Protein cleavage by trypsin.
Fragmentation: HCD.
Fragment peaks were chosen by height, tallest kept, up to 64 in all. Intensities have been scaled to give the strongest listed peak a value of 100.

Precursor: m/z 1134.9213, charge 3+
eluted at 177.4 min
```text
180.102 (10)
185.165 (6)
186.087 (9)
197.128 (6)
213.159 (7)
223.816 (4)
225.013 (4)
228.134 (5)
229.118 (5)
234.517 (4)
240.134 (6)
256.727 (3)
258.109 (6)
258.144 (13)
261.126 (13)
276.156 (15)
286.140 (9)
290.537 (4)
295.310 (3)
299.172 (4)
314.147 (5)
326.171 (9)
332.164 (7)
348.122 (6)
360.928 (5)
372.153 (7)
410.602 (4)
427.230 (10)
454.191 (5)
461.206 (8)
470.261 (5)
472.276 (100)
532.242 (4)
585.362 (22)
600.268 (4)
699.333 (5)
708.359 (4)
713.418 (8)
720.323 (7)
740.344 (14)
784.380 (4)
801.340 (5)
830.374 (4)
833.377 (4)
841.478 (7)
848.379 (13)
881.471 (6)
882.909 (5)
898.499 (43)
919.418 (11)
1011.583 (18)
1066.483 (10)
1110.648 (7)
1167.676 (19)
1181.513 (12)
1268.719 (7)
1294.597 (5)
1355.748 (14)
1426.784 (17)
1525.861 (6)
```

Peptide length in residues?
Its length is 33 residues.

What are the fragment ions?
276.156: y2 +EK, 472.276: y4 +PV, 585.362: y5 +L, 713.418: y6 +Q, 841.478: y7 +Q, 898.499: y8 +G, 1011.583: y9 +I, 1110.648: y10 +V, 1167.676: y11 +G, 1268.719: y12 +T, 1355.748: y13 +S, 1426.784: y14 +A, 1525.861: y15 +V, 261.126: b2 +LM(+15.99), 332.164: b3 +A, 461.206: b4 +E, 720.323: b7 +STA, 848.379: b8 +Q, 919.418: b9 +A, 1066.483: b10 +F, 1181.513: b11 +D, 1294.597: b12 +L, 258.144: y2-18, 881.471: y8-17, 197.128: b2-64, 784.380: b8-64, 830.374: b8-18, 185.165: int VL-28, 186.087: int NA, 213.159: int VL, 228.134: int LN, 229.118: int DL, 258.109: int AGE, 286.140: int GEV, 299.172: int LNA, 314.147: int GQQ, 326.171: int PVE, 348.122: int M(+15.99)AE, 372.153: int NAGE, 427.230: int IGQQ

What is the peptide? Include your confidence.
- LM(+15.99)AESTAQAFDLNAGEVLVASTGVIGQQLPVEK (prob. 99%)

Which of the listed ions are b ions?
b2, b3, b4, b7, b8, b9, b10, b11 and b12.

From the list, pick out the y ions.
y2, y4, y5, y6, y7, y8, y9, y10, y11, y12, y13, y14 and y15.